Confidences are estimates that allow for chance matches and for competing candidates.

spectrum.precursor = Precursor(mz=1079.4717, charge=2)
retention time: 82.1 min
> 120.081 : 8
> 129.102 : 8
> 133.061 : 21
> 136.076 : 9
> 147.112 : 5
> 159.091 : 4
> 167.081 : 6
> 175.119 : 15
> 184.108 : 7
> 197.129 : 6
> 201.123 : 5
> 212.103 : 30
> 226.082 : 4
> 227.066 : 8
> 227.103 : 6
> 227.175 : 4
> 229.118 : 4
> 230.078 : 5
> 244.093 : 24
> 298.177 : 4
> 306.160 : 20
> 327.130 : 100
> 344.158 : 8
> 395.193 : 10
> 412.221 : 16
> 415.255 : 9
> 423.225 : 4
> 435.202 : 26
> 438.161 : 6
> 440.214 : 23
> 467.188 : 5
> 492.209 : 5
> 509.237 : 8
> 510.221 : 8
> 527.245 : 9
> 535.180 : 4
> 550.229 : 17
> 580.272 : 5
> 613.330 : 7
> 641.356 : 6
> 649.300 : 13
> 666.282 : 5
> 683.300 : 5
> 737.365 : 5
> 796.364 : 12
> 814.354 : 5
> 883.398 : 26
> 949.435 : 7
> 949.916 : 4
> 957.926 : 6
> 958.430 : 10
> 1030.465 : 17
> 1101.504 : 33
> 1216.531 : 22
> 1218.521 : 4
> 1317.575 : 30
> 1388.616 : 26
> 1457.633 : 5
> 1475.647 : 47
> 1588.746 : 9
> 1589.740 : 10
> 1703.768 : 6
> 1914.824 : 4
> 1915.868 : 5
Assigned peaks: 120.081 (imm F), 175.119 (y1), 184.108 (internal PN-CO), 201.123 (internal LS), 212.103 (internal PN), 226.082 (b2-H2O), 227.066 (b2-NH3), 229.118 (internal DL), 230.078 (internal ND), 244.093 (b2), 306.160 (y2), 327.130 (internal PND), 435.202 (y3), 438.161 (b4-NH3), 440.214 (internal PNDL), 527.245 (internal PNDLS), 550.229 (y4), 649.300 (y5), 683.300 (b6), 796.364 (y6), 883.398 (y7), 957.926 (y17++), 958.430 (y17++ isotope), 1030.465 (y8), 1101.504 (y9), 1216.531 (y10), 1317.575 (y11), 1388.616 (y12), 1457.633 (y13-H2O), 1475.647 (y13), 1588.746 (y14), 1589.740 (y14 isotope), 1703.768 (y15)
Suggested sequence: DQPNDLSATDAFSFVDEMR
P(correct): 0.99
Error: -1.5 ppm | Matched intensity: 74% | Bond coverage: 16 of 18 | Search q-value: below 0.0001 | Order not shown by the fragments: D1-Q2, P3-N4

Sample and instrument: Sample source (organism): Drosophila melanogaster. Proteins were cut into peptides with trypsin. MS2 spectra: HCD, acquired on Q Exactive.